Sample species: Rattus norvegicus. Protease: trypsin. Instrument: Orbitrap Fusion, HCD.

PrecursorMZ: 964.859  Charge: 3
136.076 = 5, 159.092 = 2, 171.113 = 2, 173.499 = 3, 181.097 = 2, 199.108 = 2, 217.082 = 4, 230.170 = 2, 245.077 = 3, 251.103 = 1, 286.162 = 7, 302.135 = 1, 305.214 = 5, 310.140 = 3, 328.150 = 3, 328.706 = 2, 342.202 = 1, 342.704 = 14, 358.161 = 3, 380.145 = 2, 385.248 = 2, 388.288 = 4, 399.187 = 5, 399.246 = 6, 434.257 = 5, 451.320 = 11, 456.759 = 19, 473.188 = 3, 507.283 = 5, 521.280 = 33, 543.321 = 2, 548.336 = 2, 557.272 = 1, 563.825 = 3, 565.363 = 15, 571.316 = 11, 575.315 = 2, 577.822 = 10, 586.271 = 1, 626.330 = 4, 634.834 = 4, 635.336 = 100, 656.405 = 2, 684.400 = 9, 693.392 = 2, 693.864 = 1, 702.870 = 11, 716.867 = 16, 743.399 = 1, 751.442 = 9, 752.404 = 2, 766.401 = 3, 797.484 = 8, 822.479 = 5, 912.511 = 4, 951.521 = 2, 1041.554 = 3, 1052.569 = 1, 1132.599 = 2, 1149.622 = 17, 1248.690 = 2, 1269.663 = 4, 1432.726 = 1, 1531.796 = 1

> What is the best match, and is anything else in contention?
1) (+304.21)-EHLIDELDYVLVPTEAWNK(+304.21) [99%]

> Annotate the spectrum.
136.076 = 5 imm(Y), 159.092 = 2 imm(W), 171.113 = 2 PT-CO internal, 173.499 = 3 unknown, 181.097 = 2 PT-H2O internal, 199.108 = 2 PT internal, 217.082 = 4 DE-CO internal, 230.170 = 2 unknown, 245.077 = 3 DE internal, 251.103 = 1 unknown, 286.162 = 7 b2++, 302.135 = 1 TEA internal, 305.214 = 5 intact tag, 310.140 = 3 PTE-H2O internal, 328.150 = 3 PTE internal, 328.706 = 2 unknown, 342.202 = 1 LID internal, 342.704 = 14 b3++, 358.161 = 3 IDE internal, 380.145 = 2 unknown, 385.248 = 2 unknown, 388.288 = 4 unknown, 399.187 = 5 PTEA internal, 399.246 = 6 b4++, 434.257 = 5 b1, 451.320 = 11 y1, 456.759 = 19 b5++, 473.188 = 3 DELD internal, 507.283 = 5 unknown, 521.280 = 33 b6++, 543.321 = 2 a2, 548.336 = 2 y2-NH3, 557.272 = 1 unknown, 563.825 = 3 unknown, 565.363 = 15 y2, 571.316 = 11 b2, 575.315 = 2 y7++, 577.822 = 10 b7++, 586.271 = 1 unknown, 626.330 = 4 b8-H2O++, 634.834 = 4 unknown, 635.336 = 100 b8++, 656.405 = 2 a3, 684.400 = 9 b3, 693.392 = 2 unknown, 693.864 = 1 unknown, 702.870 = 11 unknown, 716.867 = 16 b9++, 743.399 = 1 unknown, 751.442 = 9 y3, 752.404 = 2 unknown, 766.401 = 3 b10++, 797.484 = 8 b4, 822.479 = 5 y4, 912.511 = 4 b5, 951.521 = 2 y5, 1041.554 = 3 b6, 1052.569 = 1 y6, 1132.599 = 2 y7-NH3, 1149.622 = 17 y7, 1248.690 = 2 y8, 1269.663 = 4 b8, 1432.726 = 1 b9, 1531.796 = 1 b10

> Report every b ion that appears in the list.
b1, b2, b3, b4, b5, b6, b7, b8, b9 and b10.

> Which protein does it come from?
Ubiquitin carboxyl-terminal hydrolase 4 (Usp4, B2GUZ1), residues 85 to 103; the same sequence is also encoded elsewhere (other genes: 1).